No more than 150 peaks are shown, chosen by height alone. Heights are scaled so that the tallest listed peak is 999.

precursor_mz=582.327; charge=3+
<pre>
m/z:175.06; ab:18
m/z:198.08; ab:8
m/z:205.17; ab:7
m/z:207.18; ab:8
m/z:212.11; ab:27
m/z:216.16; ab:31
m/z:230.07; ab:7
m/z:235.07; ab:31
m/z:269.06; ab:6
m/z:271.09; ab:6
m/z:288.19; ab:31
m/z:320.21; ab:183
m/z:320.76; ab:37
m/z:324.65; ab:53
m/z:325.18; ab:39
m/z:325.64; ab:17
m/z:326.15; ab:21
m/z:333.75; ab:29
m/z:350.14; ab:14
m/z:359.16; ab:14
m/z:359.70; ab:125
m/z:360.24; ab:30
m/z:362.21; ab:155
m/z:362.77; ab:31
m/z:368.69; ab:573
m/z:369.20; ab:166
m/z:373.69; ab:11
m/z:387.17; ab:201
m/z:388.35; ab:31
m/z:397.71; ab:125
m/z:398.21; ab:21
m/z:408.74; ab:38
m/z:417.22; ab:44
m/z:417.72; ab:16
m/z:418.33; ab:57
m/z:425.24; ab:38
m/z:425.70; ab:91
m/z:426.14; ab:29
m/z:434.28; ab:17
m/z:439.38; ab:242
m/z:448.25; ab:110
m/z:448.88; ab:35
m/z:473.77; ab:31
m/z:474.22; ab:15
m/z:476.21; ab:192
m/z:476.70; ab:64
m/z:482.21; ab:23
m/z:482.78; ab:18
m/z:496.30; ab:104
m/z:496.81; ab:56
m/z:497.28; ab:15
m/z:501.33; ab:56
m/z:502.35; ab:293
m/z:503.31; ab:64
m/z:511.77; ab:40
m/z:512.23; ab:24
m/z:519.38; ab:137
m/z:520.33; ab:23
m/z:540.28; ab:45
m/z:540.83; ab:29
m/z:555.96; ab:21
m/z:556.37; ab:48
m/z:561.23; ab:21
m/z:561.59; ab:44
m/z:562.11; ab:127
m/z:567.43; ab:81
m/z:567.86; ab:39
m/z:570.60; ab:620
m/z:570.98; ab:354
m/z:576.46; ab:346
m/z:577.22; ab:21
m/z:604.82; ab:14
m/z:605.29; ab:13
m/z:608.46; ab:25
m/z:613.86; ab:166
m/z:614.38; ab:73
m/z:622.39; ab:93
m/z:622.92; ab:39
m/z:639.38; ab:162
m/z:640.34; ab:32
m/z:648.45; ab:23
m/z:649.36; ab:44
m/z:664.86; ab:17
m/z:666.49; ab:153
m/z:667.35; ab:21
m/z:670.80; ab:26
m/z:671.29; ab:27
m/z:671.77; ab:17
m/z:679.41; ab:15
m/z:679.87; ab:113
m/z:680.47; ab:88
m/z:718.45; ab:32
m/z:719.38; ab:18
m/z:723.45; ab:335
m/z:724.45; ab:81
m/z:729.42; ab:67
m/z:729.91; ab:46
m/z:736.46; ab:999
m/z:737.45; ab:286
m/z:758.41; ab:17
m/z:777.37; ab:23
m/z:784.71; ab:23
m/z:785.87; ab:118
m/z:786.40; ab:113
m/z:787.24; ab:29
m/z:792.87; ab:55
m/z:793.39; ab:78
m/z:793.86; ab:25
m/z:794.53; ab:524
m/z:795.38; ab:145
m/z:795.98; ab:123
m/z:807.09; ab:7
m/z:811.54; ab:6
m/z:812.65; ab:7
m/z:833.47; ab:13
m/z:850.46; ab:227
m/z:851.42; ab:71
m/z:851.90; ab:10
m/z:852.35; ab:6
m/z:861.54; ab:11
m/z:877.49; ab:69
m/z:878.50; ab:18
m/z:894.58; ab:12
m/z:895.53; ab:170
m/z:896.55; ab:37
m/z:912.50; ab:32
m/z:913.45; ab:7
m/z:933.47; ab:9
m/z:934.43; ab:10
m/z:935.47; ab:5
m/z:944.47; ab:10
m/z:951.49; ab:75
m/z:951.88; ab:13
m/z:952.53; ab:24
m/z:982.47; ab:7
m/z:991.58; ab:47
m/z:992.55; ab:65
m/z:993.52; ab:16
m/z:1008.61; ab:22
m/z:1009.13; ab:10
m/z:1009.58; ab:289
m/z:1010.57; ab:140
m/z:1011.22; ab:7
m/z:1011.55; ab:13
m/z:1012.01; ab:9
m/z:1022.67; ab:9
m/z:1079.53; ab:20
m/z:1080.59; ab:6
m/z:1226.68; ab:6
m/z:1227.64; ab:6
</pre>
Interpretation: (tmtpro)-LTFGATNPHDVLR
Posterior probability: 99%
Modifications: a TMTpro tag on the N-terminus; Chemical formula: C72[13C]7H126N20[15N]2O22; Calculated monoisotopic mass: 1743.9593 Da; Share of listed intensity explained: 66%; Cleavages seen: 12 of 12; Protein match: DNA-directed RNA polymerase subunit beta' (rpoC, A0A291QEE4); Protein positions: 1094-1106
Identified fragments:
288.19	y2+
320.21	y5++
359.70	y6-H2O++
362.21	b4++
368.69	y6++
387.17	y3+
388.35	y3+ isotope
397.71	b5++
418.33	b1+
425.70	y7++
439.38	b6-H2O++
448.25	b6++
476.21	y8++
496.30	b7-H2O++
501.33	b2-H2O+
502.35	y4+
503.31	y4+ isotope
511.77	y9++
519.38	b2+
520.33	b2+ isotope
540.28	y10++
576.46	parent-H2O+++
622.39	b9++ or y5-NH3+
639.38	y5+
640.34	y5+ isotope
648.45	b3-H2O+
666.49	b3+
667.35	b3+ isotope
679.87	b10++
718.45	y6-H2O+
719.38	y6-H2O+ isotope
723.45	b4+
724.45	b4+ isotope
729.42	b11++
736.46	y6+
737.45	y6+ isotope
785.87	b12++
794.53	b5+
795.38	b5+ isotope
850.46	y7+
851.42	y7+ isotope
877.49	b6-H2O+
878.50	b6-H2O+ isotope
895.53	b6+
896.55	b6+ isotope
951.49	y8+
991.58	b7-H2O+
1009.58	b7+
1010.57	b7+ isotope

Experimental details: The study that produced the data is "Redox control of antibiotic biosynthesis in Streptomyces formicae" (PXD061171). The sample was prepared from Streptomyces formicae. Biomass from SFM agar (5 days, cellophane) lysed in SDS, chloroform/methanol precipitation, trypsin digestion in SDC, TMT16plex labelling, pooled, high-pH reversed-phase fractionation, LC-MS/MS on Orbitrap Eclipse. The sample: material: whole-cell biomass; medium: SFM agar; time: 5 days growth. Digestion enzyme: trypsin. Mass spectrometer Orbitrap Eclipse, fragmentation CID. MS2 resolution: low (0.5 m/z tolerance).